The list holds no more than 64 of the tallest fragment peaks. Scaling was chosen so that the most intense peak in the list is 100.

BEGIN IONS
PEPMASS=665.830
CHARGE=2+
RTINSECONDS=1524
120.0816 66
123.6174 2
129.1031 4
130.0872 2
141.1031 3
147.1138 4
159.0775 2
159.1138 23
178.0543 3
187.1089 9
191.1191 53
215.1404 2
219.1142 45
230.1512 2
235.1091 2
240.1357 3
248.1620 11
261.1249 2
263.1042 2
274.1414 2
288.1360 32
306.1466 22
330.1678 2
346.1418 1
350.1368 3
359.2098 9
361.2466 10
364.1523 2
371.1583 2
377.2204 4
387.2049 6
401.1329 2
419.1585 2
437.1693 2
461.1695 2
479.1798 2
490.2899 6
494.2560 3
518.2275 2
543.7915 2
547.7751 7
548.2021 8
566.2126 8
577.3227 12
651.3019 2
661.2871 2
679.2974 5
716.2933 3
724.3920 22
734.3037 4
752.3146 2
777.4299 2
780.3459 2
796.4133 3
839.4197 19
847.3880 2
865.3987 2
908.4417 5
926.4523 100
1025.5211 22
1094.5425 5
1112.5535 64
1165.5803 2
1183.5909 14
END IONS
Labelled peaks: 120.0816 -> immonium F, 129.1031 -> y1-H2O, 130.0872 -> y1-NH3, 147.1138 -> y1, 159.0775 -> internal AS, 159.1138 -> internal SV-CO, 187.1089 -> internal SV, 191.1191 -> a2, 215.1404 -> internal IT, 219.1142 -> b2, 230.1512 -> y2-H2O, 235.1091 -> internal FS, 248.1620 -> y2, 263.1042 -> internal DF, 274.1414 -> internal SVS, 288.1360 -> b3-H2O, 306.1466 -> b3, 330.1678 -> internal SEI, 346.1418 -> internal FSE-H2O, 350.1368 -> internal SDF, 361.2466 -> y3, 364.1523 -> internal FSE, 387.2049 -> b4-H2O, 437.1693 -> internal SDFS, 479.1798 -> internal DFSE, 490.2899 -> y4, 547.7751 -> y10-H2O²⁺, 577.3227 -> y5, 724.3920 -> y6, 839.4197 -> y7, 908.4417 -> y8-H2O, 926.4523 -> y8, 1025.5211 -> y9, 1094.5425 -> y10-H2O, 1112.5535 -> y10, 1165.5803 -> y11-H2O, 1183.5909 -> y11
Hits: {"FASVSDFSEITK": "99%"}
Mods: none | Calculated monoisotopic mass: 1329.6452 Da | Matched intensity: 87% | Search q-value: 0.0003 | Protein's organism: Kuenenia stuttgartiensis | Neutral mass: 1329.645 Da

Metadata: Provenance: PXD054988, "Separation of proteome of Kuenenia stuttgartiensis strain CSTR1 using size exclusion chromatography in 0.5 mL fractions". Derived from Candidatus Kuenenia stuttgartensis. Sample conditions: run type: fraction series; strain: CSTR1; material: cell extract; extract: size exclusion fraction F3 (0.5 mL); fraction: F3. Proteolysis was carried out with trypsin. Instrument: Orbitrap Fusion; fragmentation: HCD.